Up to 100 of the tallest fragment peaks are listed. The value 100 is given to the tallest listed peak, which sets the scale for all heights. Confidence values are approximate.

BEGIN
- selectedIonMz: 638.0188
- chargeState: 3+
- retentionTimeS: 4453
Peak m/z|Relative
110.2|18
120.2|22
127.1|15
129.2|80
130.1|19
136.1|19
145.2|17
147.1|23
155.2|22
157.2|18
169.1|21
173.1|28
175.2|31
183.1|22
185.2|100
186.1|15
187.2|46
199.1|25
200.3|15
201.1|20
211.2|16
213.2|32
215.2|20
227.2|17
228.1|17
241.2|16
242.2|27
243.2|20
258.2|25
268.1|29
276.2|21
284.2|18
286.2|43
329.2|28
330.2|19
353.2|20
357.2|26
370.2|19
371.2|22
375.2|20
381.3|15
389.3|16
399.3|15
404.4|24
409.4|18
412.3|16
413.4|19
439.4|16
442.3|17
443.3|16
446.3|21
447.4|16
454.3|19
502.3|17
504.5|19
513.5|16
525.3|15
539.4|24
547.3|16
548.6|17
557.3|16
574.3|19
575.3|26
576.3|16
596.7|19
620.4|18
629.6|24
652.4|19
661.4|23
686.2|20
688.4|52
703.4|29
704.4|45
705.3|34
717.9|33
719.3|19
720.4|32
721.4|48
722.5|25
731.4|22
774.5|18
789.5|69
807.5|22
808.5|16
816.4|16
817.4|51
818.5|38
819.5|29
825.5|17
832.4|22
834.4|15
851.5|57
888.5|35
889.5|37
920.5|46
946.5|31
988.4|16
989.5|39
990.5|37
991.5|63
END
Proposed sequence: LKQPANATVTAIEQ(deam)AVEK, 0.80; else LKQ(deam)PANATVTAIEQAVEK, 0.10
Assigned peaks (best match):
  129.2 y1-H2O+
  147.1 y1+
  242.2 b2+
  258.2 y2-H2O+
  276.2 y2+
  370.2 b3+
  375.2 y3+
  446.3 y4+
  548.6 b11++
  575.3 y5+
  652.4 b6+
  704.4 y6+
  807.5 b8-NH3+
  817.4 y7+
  888.5 y8+
  989.5 y9+

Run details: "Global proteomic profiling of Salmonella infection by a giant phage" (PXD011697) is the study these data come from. The sample was taken from Salmonella phage SPN3US. Conditions of this sample: material: cells; medium: M9CA medium with glucose. Proteolysis: trypsin. The mass spectrometer was Orbitrap Fusion Lumos. Expect fragment mass errors of up to 0.5 m/z.